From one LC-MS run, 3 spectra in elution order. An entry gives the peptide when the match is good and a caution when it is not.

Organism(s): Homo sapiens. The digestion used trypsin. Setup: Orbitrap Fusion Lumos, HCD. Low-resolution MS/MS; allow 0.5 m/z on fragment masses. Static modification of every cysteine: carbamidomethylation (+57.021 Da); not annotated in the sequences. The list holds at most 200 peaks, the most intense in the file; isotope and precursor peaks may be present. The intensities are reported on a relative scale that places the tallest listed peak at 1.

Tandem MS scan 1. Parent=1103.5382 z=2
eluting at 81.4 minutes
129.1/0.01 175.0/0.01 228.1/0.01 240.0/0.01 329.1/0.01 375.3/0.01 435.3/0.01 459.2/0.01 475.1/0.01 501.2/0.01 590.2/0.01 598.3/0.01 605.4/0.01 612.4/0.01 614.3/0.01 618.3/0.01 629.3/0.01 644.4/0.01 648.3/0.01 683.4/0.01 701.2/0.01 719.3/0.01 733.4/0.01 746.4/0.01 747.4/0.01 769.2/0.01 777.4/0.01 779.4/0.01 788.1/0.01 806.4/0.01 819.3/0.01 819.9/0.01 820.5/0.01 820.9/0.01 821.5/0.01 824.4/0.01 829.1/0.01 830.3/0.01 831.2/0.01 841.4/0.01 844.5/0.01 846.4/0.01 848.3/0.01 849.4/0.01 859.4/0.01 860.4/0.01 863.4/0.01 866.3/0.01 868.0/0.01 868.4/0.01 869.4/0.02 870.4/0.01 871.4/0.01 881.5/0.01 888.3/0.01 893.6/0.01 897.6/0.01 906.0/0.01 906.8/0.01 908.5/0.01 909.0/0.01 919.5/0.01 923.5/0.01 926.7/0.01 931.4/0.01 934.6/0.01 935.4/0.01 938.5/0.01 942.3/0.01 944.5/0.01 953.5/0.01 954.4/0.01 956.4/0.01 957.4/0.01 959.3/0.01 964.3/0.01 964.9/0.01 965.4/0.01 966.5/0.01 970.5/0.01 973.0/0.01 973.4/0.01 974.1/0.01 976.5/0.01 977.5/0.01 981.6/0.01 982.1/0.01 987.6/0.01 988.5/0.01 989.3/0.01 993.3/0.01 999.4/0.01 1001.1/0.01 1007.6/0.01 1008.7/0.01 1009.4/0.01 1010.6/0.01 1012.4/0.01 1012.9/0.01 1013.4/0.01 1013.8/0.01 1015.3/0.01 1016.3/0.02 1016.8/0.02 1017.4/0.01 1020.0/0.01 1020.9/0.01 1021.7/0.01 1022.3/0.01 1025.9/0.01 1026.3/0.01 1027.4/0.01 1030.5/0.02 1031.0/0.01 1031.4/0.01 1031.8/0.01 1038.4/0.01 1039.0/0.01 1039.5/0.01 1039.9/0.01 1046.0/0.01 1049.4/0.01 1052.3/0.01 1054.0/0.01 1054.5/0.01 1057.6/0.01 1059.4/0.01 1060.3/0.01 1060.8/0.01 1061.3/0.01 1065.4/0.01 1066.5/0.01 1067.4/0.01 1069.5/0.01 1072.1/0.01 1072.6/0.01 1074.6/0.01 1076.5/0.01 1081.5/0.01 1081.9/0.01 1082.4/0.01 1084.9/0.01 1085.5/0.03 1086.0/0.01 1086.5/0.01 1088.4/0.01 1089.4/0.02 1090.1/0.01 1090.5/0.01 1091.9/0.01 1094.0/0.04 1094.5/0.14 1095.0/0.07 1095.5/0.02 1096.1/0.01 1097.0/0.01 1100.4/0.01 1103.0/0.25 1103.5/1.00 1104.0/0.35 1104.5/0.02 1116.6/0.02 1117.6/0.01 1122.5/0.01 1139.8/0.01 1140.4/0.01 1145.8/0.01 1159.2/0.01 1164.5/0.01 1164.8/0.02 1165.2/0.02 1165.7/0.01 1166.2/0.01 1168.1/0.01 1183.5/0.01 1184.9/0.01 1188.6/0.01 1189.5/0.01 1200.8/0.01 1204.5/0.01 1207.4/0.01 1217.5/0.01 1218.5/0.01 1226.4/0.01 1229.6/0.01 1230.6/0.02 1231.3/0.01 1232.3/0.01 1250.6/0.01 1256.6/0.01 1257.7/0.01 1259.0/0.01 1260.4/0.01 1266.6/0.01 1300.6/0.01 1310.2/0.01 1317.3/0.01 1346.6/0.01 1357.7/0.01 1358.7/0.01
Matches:
  EMEEEAEKLKELQNEVEK with an M+1 precursor: 99%
Calculated monoisotopic mass: 2204.0518 Da
Matched peaks:
1094.0: precursor-H2O++
1116.6: y9
1089.4: b9
988.5: y8
1117.6: y9 13C
1038.4: y17++
701.2: b6-H2O
830.3: b7-H2O
848.3: b7
618.3: y5
375.3: y3
746.4: y6
859.4: y7
1217.5: b10
831.2: b7-H2O 13C
989.3: y8 13C
849.4: b7 13C
719.3: b6
747.4: y6 13C
1346.6: b11
959.3: b8-NH3

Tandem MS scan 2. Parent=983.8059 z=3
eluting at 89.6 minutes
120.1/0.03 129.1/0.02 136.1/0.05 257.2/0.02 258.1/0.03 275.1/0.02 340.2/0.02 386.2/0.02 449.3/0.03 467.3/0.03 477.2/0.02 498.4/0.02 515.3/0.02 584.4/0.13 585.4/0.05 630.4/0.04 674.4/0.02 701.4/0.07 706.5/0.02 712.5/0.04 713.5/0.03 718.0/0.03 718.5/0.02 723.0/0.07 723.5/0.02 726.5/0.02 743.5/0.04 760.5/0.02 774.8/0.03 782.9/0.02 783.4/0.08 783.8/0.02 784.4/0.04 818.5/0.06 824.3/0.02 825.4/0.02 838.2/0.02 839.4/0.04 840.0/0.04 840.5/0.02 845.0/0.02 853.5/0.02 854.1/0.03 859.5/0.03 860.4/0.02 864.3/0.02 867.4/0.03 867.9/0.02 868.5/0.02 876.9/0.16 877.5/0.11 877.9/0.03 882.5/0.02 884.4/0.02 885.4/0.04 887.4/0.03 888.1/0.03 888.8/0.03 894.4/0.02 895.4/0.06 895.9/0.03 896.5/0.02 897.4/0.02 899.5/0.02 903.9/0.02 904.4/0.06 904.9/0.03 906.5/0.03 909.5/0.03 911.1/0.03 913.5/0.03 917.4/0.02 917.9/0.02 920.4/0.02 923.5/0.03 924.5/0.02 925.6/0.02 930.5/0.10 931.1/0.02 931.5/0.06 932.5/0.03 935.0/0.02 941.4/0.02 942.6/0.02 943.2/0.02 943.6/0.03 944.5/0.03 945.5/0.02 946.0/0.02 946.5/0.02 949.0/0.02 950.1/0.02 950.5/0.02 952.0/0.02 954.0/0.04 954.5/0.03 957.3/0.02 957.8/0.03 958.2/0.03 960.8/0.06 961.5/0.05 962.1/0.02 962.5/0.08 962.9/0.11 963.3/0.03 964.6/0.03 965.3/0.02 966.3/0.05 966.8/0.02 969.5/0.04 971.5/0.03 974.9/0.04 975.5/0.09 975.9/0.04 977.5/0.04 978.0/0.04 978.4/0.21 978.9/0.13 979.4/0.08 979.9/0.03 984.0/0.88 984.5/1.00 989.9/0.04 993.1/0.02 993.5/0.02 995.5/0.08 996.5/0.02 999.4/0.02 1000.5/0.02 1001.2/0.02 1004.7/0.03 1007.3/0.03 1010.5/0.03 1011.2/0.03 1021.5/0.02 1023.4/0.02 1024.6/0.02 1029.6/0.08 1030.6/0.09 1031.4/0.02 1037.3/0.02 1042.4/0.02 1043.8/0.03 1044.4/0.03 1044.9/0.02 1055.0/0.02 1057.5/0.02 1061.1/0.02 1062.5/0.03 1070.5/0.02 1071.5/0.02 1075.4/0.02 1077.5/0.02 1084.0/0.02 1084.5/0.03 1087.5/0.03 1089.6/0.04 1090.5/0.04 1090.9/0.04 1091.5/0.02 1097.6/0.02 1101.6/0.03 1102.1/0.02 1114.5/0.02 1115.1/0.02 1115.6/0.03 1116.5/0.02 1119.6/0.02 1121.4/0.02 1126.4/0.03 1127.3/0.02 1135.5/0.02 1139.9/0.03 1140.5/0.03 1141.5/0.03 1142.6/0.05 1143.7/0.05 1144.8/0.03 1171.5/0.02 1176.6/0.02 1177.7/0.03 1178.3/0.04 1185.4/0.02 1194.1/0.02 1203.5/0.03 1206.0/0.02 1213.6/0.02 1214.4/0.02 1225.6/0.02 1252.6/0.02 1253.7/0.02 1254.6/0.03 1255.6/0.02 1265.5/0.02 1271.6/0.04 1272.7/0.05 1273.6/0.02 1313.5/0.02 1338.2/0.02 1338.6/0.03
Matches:
  AMEEM[Oxidation]N[Deamidated]GKDLEGENIEIVFAKPPDQK: 20%
  AM[Oxidation]EEMNGKDLEGENIEIVFAKPPDQK with an M+1 precursor: 5%
  AM[Oxidation]EEMN[Deamidated]GKDLEGENIEIVFAKPPDQK: 5%
Matched peaks under the best match:
584.4: y5
930.5: y8
1029.6: y9
723.0: b6
904.4: b16++
585.4: y5 13C
1142.6: y10
712.5: y6
1271.6: y11
840.0: b15++
120.1: Imm-F
1010.5: b18++
275.1: y2
1084.0: b19++
1265.5: b11
1021.5: y18++
726.5: b13++
1338.2: b24++
1023.4: b9

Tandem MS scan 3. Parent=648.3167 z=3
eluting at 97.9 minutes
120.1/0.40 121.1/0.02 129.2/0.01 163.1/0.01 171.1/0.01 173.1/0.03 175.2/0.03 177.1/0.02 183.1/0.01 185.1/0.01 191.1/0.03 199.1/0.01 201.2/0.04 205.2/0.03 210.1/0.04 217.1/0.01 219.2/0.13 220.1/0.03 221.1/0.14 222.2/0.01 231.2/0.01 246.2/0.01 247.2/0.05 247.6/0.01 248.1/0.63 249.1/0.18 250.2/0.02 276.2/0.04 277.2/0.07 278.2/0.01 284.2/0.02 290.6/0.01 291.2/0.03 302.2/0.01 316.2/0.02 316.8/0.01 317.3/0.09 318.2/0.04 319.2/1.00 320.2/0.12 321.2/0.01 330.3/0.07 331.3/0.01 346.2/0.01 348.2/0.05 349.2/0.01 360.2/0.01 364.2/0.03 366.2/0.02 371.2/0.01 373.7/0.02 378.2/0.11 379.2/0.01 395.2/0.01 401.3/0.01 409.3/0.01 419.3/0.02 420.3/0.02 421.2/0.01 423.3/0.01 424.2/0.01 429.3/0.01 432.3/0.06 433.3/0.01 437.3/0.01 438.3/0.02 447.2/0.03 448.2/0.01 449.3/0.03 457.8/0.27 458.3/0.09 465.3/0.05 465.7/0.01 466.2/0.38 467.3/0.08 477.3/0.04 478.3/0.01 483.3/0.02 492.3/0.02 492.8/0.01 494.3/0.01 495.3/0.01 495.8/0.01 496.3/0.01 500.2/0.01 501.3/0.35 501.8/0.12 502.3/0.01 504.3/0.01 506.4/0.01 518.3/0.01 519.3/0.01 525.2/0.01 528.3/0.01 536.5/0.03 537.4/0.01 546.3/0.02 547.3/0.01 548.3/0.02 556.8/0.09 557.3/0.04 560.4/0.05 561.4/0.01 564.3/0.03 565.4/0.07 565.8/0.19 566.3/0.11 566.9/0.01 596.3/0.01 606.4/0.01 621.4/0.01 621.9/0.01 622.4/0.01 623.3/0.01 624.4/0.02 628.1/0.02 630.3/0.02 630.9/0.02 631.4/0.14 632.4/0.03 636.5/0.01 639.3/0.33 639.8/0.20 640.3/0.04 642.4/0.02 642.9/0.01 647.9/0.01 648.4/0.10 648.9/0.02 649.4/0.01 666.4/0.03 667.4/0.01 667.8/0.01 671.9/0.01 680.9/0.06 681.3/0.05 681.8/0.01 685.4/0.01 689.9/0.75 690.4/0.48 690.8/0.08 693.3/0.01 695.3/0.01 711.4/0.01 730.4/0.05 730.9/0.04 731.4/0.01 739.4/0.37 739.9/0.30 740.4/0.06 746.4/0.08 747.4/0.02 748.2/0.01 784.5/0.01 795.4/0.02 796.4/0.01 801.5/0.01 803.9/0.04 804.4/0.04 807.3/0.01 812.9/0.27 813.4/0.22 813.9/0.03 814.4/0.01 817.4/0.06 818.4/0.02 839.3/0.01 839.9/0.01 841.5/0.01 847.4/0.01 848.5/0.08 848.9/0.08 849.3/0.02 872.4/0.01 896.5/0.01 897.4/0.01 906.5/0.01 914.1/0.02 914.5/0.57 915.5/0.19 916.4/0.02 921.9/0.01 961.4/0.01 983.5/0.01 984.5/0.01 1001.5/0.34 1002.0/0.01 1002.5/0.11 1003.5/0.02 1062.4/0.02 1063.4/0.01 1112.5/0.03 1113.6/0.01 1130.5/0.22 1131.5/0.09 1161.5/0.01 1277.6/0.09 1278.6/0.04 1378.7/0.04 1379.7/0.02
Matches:
  [Carbamyl]-GFAFVTFESPADAKDAAR: 90%
Calculated monoisotopic mass: 1941.9221 Da
Matched peaks:
319.2: b3
689.9: y13++
248.1: b2
914.5: y9
120.1: Imm-F
466.2: b4
739.4: y14++
501.3: y10++
1001.5: y10
639.3: y12++
812.9: y15++
457.8: y9++
1130.5: y11
813.4: b7
915.5: y9 13C
565.8: y11++
631.4: y6
1131.5: y11 13C
556.8: y11-H2O++
1277.6: y12
317.3: y3
848.5: y16++
467.3: b4 13C
746.4: y7
565.4: b5
817.4: y8
432.3: y4
730.4: y14-H2O++
560.4: y5
1278.6: y12 13C
1378.7: y13
1112.5: y11-H2O
666.4: b6
175.2: y1
291.2: a3
632.4: y6 13C
1379.7: y13 13C
818.4: y8 13C
316.2: y6++
747.4: y7 13C
1113.6: y11-H2O 13C
667.4: b6 13C
433.3: y4 13C
561.4: y5 13C